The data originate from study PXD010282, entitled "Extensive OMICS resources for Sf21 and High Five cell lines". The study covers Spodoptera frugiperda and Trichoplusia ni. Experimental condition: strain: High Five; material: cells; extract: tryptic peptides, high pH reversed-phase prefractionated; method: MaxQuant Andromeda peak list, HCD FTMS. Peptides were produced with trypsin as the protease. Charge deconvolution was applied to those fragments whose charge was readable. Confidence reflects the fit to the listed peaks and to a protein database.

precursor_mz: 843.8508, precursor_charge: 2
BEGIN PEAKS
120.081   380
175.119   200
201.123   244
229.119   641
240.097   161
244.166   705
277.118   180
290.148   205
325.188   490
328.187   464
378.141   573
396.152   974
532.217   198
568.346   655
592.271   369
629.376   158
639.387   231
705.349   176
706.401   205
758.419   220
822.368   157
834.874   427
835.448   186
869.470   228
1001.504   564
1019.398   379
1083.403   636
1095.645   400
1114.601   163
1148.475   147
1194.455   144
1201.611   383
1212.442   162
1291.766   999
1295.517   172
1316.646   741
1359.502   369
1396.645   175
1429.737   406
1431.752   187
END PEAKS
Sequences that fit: {"LDVFESM(ox)ETSHFND": "90%"}
Modifications: oxidation on M7
Chemical formula: C72H103N17O28S
Share of listed intensity explained: 24%
Bonds covered: 5 of 13
Protein match: Uncharacterized protein C05D11.1-like (LOC113501061, A0A7E5WAX2)
Protein's organism: Trichoplusia ni
Order not fixed by the main ion series: L1-D2, S6-S10, H11-D14
What each peak is: y(4) (532.217), y(9) (1083.403), y(10) (1212.442), y(11) (1359.502), b(2) (229.119), b(3) (328.187), y(10)-H2O (1194.455), y(11)-CH4SO (1295.517), a(2) (201.123), Imm-F (120.081)